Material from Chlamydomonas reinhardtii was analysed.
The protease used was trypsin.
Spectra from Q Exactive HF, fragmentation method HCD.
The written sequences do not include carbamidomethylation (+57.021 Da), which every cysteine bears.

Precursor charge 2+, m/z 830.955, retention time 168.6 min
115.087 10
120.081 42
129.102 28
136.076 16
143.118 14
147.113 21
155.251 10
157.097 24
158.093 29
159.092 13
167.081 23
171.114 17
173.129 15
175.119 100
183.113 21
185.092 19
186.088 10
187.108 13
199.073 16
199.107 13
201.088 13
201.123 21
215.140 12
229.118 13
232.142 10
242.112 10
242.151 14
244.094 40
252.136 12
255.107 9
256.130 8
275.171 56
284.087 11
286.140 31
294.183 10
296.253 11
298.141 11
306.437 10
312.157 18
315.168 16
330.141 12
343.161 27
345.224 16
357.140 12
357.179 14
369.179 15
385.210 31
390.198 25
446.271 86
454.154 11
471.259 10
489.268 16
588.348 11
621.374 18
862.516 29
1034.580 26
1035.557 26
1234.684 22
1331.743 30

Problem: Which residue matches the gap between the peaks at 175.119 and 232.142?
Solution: Spacing 57.023 -> glycine (G), residue mass 57.021.

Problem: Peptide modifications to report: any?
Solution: No, none to report.

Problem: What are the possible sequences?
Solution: LSEPSLGDLQYILGR
How sure: near certain
Alternative assignments: none close

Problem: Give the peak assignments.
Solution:
175.119	y1+
286.140	int(LGD)
1331.743	y12+
862.516	y7+
158.093	y1-NH3+
1034.580	y9+
1234.684	y11+
201.123	b2+
183.113	b2-H2O+
312.157	b3-H2O+
621.374	y5+
489.268	y8++
345.224	y3+
136.076	immonium Y
173.129	a2+
357.179	int(DLQ)
232.142	y2+

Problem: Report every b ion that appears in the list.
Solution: b2.